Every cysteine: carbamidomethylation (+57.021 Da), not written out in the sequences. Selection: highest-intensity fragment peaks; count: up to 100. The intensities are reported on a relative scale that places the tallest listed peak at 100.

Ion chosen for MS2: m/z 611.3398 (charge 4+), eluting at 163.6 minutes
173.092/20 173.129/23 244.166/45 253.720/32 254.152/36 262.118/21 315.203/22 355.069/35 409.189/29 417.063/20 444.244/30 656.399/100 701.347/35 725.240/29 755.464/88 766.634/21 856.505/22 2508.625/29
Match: TAITDAAGVASLLTTAETVIVEAPK
P(correct): 90%
Modified residues: none | Molecular formula: C107H184N26O38 | Mass error: +1.5 ppm | Cleavages seen: 7 of 24 | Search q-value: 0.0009 | Protein: Heat shock protein 60 (NEMVEDRAFT_v1g178049, A7RHS7) | Taxon: Nematostella vectensis
Peak labels:
244.166	y2
315.203	y3
444.244	y4
656.399	y6
755.464	y7
173.092	b2
701.347	b8

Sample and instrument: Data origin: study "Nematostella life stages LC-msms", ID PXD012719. Material from Nematostella vectensis was analysed. Digestion enzyme: trypsin. The fragmentation method was HCD, and the measurements were made on Q Exactive.